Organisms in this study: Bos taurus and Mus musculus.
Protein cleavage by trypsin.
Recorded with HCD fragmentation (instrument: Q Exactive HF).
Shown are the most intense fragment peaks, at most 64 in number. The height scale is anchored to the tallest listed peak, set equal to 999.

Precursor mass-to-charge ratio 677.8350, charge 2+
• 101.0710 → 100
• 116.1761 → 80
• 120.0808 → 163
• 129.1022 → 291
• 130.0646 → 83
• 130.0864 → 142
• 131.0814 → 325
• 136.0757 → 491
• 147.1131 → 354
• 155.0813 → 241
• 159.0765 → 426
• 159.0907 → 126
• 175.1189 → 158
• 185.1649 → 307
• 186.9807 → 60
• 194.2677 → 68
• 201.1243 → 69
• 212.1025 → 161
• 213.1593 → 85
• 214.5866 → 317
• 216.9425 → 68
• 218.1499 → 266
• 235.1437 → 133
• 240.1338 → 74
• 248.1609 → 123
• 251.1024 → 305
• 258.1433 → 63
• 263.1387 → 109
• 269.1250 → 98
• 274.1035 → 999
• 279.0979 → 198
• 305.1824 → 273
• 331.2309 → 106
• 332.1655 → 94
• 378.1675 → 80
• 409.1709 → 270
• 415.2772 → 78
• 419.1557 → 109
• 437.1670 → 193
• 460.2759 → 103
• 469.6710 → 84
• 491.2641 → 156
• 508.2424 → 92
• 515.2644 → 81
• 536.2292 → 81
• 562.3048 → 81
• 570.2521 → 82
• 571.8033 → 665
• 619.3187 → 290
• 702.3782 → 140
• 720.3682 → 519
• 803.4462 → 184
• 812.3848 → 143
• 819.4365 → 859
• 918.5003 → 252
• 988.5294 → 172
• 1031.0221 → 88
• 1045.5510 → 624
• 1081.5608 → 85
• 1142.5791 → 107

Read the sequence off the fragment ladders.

For the precursor at m/z 677.8350 in charge state 2+, the neutral mass is 1353.655 Da.

y-ion series, C-terminus onward, starting at 19.018 (water plus a proton):
y1 147.1131: +128.0953 = K
y2 218.1499: +71.0368 = A
y3 305.1824: +87.0325 = S
y4 491.2641: +186.0817 = W
y5 562.3048: +71.0407 = A
y6 619.3187: +57.0139 = G
y7 720.3682: +101.0495 = T
y8 819.4365: +99.0683 = V
y9 918.5003: +99.0638 = V
y10 1081.5608: +163.0605 = Y
Last y ion to whole peptide (MH+): 273.10 = a gap that fits C(+57.02) + L/I, or S + W (order open)

In the b series, reading runs from the N-terminus and begins at a proton (1.007):
b2 159.0765: +158.0692 = a gap that fits A + S, or G + T (order open)
b3 274.1035: +115.0270 = D
b4 437.1670: +163.0635 = Y

Result: <158.0692>DYVVTGAWSAK, incomplete where a mass is shown.

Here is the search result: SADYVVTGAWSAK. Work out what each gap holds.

158.0692 Da is SA, whose residues add up to 158.069.
Whole peptide: calculated 1353.656 Da, measured 1353.655.

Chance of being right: 99%
Annotation: 274.10: b3; 819.44: y8; 720.37: y7; 136.08: imm. Y; 159.08: b2; 147.11: y1; 131.08: a2; 251.10: internal-DY-CO; 129.10: y1-H2O; 619.32: y6; 305.18: y3; 409.17: a4; 218.15: y2; 918.50: y9; 279.10: internal-DY; 437.17: b4; 491.26: y4; 130.09: y1-NH3; 235.14: internal-YV-CO; 159.09: imm. W; 419.16: b4-H2O; 263.14: internal-YV; 1081.56: y10; 562.30: y5; 378.17: internal-DYV; 240.13: internal-VTG-H2O; 201.12: y2-NH3; 258.14: internal-VTG